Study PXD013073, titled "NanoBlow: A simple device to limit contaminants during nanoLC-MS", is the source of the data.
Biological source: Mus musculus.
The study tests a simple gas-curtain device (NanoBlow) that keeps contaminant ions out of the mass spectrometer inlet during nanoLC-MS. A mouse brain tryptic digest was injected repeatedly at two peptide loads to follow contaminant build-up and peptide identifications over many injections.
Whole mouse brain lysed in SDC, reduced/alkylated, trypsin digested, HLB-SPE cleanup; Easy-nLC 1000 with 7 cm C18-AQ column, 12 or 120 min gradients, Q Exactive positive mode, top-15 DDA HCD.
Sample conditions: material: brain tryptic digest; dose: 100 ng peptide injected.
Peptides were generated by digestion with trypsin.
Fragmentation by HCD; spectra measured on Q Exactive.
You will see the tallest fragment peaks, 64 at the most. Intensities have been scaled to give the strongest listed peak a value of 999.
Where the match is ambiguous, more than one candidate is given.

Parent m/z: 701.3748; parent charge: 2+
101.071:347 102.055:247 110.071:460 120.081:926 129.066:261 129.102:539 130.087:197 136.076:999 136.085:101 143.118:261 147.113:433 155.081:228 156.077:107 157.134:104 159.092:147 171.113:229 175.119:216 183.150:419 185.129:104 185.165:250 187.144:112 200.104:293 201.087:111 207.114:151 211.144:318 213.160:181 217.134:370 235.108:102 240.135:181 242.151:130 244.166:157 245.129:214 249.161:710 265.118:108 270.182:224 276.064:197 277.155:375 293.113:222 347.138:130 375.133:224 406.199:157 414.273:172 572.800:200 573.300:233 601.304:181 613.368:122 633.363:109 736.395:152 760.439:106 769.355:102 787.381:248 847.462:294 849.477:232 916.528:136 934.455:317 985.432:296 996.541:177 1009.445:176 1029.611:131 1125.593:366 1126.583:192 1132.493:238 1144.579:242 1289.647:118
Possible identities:
#1 IYEFIQQSFVK [firm]
Mods: none | Formula: C68H100N14O18 | Calculated monoisotopic mass: 1400.7340 Da | Explained intensity: 37% | Backbone bonds with an ion: 5 of 10 | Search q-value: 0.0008 | Protein: Sodium channel protein type 1 subunit alpha (Scn1a, A2APX8) | Location: 1030-1040 | Taxon: Mus musculus | Observed mass: 1400.735 Da | Order not shown by the fragments: I1-Y2, Q6-V10
Peak identities: immonium Y at 136.076, immonium F at 120.081, a2 at 249.161, y1-H2O at 129.102, y1 at 147.113, b2 at 277.155, y9 at 1125.593, immonium Q at 101.071, immonium E at 102.055, y7 at 849.477, y1-NH3 at 130.087, y8 at 996.541, b3 at 406.199, y6 at 736.395